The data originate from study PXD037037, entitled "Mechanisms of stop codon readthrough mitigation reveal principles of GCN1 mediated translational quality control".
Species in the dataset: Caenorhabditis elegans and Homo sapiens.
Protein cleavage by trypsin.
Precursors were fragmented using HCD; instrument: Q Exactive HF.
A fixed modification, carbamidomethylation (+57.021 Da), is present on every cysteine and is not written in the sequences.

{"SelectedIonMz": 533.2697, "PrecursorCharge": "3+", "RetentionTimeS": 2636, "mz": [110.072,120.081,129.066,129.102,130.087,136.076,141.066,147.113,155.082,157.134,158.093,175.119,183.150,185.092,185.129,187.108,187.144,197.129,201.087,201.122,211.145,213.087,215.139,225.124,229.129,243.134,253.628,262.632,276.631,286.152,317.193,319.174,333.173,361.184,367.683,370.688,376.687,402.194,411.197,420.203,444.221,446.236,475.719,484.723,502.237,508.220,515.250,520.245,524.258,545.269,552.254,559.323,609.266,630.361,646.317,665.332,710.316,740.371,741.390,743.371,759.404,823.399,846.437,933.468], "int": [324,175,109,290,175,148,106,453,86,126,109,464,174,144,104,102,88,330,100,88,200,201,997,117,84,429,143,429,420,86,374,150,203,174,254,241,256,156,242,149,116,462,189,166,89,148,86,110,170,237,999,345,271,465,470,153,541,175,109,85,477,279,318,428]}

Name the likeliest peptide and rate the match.
EREHLSSEALEAAR 99%

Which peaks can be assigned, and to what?
b4 552.254, internal LE-CO 215.139, y7 759.404, y6 630.361, y1 175.119, y4 446.236, internal LE 243.134, y9 933.468, b4 2+ 276.631, y3 317.193, y5 559.323, imm. H 110.072, y8 846.437, b6 2+ 376.687, b6-H2O 2+ 367.683, b7-H2O 2+ 411.197, b5 2+ 333.173, b8-H2O 2+ 475.719, a4 524.258, b8 2+ 484.723, b5 665.332, b7 2+ 420.203, internal AL-CO 157.134, internal LE-H2O 225.124, b9 2+ 520.245, y7-H2O 741.390, y1-NH3 158.093, internal AL 185.129, internal EA 201.087, internal LS 201.122, b2 286.152, y2-NH3 229.129